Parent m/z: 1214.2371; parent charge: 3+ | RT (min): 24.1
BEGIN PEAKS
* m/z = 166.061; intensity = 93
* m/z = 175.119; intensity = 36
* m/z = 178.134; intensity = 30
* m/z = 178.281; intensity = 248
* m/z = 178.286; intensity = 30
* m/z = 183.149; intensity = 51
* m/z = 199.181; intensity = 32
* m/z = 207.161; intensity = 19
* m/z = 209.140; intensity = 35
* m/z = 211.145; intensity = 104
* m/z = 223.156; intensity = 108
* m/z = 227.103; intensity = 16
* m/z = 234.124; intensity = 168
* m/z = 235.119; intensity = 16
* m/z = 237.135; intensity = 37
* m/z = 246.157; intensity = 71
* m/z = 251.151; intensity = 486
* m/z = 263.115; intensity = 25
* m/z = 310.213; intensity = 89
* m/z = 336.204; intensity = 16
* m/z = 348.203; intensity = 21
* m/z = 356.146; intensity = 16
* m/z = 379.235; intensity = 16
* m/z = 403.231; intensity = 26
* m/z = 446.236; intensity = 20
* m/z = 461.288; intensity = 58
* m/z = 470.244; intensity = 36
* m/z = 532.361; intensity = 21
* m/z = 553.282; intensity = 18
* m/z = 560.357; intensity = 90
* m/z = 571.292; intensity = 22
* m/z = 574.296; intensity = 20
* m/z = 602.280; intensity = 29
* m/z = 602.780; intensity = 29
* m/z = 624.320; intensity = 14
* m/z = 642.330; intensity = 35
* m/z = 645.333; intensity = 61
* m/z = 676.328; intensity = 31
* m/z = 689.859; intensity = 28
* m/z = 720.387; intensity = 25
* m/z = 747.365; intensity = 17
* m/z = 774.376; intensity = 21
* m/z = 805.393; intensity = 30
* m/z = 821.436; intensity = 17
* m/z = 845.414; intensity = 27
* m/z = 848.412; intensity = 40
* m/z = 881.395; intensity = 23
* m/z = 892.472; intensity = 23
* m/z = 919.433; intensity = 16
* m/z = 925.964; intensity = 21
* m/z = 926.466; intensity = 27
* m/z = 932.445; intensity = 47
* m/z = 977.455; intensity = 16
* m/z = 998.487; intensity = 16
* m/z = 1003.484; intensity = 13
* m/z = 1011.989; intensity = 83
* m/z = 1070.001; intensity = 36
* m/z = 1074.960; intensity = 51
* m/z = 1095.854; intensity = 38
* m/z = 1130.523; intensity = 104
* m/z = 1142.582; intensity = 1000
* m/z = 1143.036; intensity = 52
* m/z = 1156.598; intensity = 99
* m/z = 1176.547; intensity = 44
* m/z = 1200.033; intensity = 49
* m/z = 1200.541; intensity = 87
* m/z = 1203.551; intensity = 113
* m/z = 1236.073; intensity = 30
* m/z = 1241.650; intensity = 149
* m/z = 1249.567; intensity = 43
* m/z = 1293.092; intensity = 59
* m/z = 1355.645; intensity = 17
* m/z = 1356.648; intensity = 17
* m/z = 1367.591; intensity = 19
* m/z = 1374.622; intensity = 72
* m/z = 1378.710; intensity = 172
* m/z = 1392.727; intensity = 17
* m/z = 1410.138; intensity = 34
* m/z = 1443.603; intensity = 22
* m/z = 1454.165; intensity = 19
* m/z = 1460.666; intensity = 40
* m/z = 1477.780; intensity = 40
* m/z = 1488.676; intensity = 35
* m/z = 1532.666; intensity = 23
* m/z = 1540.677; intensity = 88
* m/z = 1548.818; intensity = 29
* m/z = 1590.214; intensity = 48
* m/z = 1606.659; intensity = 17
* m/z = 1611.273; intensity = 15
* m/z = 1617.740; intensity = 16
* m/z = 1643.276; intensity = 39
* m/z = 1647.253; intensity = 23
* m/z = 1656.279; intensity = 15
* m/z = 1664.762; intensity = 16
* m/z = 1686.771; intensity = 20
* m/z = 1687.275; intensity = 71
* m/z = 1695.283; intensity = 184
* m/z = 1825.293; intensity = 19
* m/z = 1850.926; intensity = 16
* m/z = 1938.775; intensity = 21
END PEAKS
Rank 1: LHPLVC[Carbamidomethyl]TAYNADFDGDQMAVHVPLSVEAQAESR (0.90)
Modified residues: carbamidomethylation on C6
Intensity explained: 19%
Bonds covered: 12 of 32
Peak assignments:
y1 175.119
a2 223.156
b2 251.151
b3 348.203
b4 461.288
a5 532.361
b5 560.357
b6 720.387
b7 821.436
b8 892.472
y17^2+ 926.466
y19-18^2+ 1003.484
y32^3+ 1176.547
b12 1355.645
b12 13C 1356.648
y28-17^2+ 1532.666
b14 1617.740
y30^2+ 1647.253
y31-17^2+ 1687.275

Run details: Crosslinking mass spectrometry was used to probe how binding of the delta subunit and HelD reshapes Bacillus subtilis RNA polymerase. RNAP purified from a helD/rpoE deletion strain was assembled alone, with delta, with HelD, or with both. Each complex was crosslinked with sulfo-SDA and analysed unfractionated and as size-exclusion fractions enriched for crosslinked peptides. Sulfo-SDA photo-crosslinking, SDS-PAGE band excision, in-gel digestion, StageTip desalting; 10% injected directly, 90% SEC-fractionated (Superdex Peptide); C18 nanoLC, Orbitrap Fusion Lumos DDA, HCD, charge 3-7+. Recorded for this sample: organism: Bacillus subtilis; material: purified RNA polymerase complex; genotype: RNAP from helD and rpoE (delta) deletion strain; treatment: HelD added; extract: SEC-enriched crosslinked peptides; fraction: SEC fraction 5. Proteolytic enzyme: trypsin. These spectra were measured on Orbitrap Fusion Lumos.